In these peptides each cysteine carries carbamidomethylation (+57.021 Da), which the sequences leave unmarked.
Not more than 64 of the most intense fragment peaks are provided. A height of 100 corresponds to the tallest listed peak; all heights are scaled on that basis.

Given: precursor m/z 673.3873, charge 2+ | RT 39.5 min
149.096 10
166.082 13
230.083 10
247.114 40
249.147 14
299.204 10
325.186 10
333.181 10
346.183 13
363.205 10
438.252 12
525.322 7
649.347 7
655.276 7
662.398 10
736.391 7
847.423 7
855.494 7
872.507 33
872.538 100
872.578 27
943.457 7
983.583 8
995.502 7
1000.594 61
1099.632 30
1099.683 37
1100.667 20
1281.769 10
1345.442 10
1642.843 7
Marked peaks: 662.398 = y5 | 872.538 = y7 +PI | 1000.594 = y8 +Q | 1099.683 = y9 +V | 247.114 = b2 +VM[+15.9949] | 346.183 = b3 +V | 855.494 = y7-NH3 | 983.583 = y8-NH3 | 325.186 = int(VQP)
Putative IDs: {"VM[+15.9949]VQPINLIFR": 0.90}
Formula: C62H104N16O15S
Monoisotopic mass: 1344.7588 Da
Precursor error: +0.9 ppm
Explained intensity: 51%
Cleavages seen: 4 of 10
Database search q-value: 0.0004
Organism: Mus musculus
Measured neutral mass: 1344.760 Da
Order taken from the database: V1-M2, P5-I6, N7-R11

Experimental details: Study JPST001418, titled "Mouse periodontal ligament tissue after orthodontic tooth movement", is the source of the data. In terms of species, the sample is from Mus musculus. The study profiles the extracellular matrix proteome of mouse molar periodontal ligament and how it changes under mechanical loading. Orthodontic tooth movement was induced with a coil spring for 14 days, the contralateral molar served as control, and the mesial (compression) and distal (tension) sides of the ligament were laser-microdissected and analysed separately. Sample details: strain: C57BL/6J; material: periodontal ligament, distal side (tension); treatment: none (contralateral control molar); time: 14 days. The proteins underwent trypsin digestion. Data were collected on TripleTOF 5600.